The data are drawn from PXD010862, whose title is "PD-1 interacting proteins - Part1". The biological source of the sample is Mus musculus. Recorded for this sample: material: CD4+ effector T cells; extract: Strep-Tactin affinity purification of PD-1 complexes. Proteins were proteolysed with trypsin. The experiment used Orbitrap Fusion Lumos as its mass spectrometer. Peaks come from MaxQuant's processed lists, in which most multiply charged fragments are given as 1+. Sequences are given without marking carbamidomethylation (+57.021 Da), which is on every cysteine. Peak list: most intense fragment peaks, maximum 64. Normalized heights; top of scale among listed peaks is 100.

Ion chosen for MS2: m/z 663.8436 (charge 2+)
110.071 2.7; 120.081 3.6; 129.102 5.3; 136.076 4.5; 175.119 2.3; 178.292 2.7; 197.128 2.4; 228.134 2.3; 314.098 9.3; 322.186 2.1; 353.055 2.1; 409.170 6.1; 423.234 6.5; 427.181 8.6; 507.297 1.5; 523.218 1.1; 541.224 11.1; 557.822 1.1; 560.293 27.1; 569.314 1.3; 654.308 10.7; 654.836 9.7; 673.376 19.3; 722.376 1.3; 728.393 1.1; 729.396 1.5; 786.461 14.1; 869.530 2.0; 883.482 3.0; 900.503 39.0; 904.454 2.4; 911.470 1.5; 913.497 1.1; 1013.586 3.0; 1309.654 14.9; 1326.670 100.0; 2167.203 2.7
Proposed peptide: DN(-17.03)TINLIHTFR - 75%; alternatively anything else - 25%
Measured neutral mass: 1325.673 Da
Labelled peaks:
y1+: 175.12
y2+: 322.19
y3+: 423.23
y4+: 560.29
y5+: 673.38
y6+: 786.46
y7+: 900.50
y8+: 1013.59
y8++: 507.30
y9++: 557.82
b3+: 314.10
b4+: 427.18
b5+: 541.22
b6+: 654.31
b8+: 904.45
y7-NH3+: 883.48
b4-H2O+: 409.17
b5-H2O+: 523.22
prec-H2O++: 654.84
prec+: 1326.67
int. IN: 228.13
immonium H: 110.07
immonium F: 120.08